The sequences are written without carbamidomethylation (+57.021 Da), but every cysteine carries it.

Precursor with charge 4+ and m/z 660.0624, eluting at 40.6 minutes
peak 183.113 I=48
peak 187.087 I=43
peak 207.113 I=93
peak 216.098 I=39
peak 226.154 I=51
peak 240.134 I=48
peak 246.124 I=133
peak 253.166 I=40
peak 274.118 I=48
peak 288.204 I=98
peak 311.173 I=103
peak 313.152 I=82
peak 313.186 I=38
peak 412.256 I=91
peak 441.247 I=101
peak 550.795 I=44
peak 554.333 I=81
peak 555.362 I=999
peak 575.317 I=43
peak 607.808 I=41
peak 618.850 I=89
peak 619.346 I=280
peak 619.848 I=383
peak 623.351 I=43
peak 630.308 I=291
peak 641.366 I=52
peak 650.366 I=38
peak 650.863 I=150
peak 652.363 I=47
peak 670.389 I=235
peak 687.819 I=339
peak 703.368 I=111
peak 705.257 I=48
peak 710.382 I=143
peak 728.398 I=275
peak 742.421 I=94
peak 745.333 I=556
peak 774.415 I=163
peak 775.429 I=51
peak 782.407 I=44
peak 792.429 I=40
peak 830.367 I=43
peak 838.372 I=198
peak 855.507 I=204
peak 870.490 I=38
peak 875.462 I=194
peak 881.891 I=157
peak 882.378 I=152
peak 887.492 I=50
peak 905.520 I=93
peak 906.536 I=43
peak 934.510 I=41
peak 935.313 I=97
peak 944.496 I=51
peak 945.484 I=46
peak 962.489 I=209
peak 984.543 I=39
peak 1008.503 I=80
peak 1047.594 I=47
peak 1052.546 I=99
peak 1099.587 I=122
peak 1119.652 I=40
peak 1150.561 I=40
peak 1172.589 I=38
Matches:
* KPSQLSSFSWDN[+0.9840]CDEGKDPAVIR, 0.99
Calculated mass: 2636.2177 Da
Intensity explained: 61%
Protein match: Ganglioside GM2 activator (GM2A, P17900)
Protein positions: 27-49
Protein's organism: Homo sapiens
Neutral mass: 2636.220 Da
Annotated peaks: y2+ 288.204, y5+ 555.362, y6+ 670.389, y8+ 855.507, y9+ 984.543, y10+ 1099.587, y11++ 630.308, y12++ 687.819, y13++ 745.333, y14++ 838.372, y15++ 881.891, b2+ 226.154, b3+ 313.186, b4+ 441.247, b5+ 554.333, b6+ 641.366, b7+ 728.398, b8+ 875.462, b9+ 962.489, b6-H2O+ 623.351, b7-H2O+ 710.382, b9-H2O+ 944.496, int. SQ 216.098, int. SW-CO 246.124, int. SW 274.118, int. PSQ 313.152

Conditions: Organism: Homo sapiens. Recorded for this sample: material: extracellular vesicles from monocyte-derived macrophages. Digest: trypsin. Fragmentation | HCD.